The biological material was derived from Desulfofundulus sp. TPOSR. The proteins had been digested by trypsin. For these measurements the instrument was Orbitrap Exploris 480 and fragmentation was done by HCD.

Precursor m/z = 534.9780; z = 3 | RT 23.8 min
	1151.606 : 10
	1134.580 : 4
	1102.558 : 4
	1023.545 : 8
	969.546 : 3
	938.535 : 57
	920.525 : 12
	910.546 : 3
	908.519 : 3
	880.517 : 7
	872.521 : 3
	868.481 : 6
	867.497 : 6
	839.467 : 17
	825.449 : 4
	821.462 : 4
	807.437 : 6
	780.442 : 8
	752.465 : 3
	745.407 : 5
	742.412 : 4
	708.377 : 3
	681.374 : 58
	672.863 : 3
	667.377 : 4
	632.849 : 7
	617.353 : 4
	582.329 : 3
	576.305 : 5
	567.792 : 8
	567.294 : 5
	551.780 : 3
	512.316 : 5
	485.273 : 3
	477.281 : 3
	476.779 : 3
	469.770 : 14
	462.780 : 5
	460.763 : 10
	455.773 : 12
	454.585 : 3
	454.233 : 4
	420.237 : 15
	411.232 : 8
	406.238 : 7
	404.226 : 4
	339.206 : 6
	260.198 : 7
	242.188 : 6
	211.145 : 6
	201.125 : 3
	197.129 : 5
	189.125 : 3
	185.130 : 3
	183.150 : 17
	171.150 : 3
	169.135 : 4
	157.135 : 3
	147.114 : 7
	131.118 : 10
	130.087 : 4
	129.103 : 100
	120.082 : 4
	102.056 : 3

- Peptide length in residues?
  A total of 13 residues.

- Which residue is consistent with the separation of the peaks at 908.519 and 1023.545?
  Subtraction gives 115.026, which matches the residue mass of aspartate (D) (115.027).

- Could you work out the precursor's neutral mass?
  A neutral mass of 1601.912 Da follows from (m/z − 1.00728) × 3.

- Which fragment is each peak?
  y1 147.114; y2 260.198; y5 617.353; y7 908.519; y8 1023.545; y9 1151.606; y9++ 576.305; y10++ 632.849; y11++ 681.374; y11+++ 454.585; b2 242.188; y1-H2O 129.103; y1-NH3 130.087; y9-NH3 1134.580; y9-H2O++ 567.294; y9-NH3++ 567.792; y11-NH3++ 672.863; b6-H2O++ 339.206; b8-NH3 969.546; b8-NH3++ 485.273; PIQD internal 454.233; PIQDK internal 582.329; immonium E 102.056

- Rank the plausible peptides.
  LKPIQDKYVEELK, 99%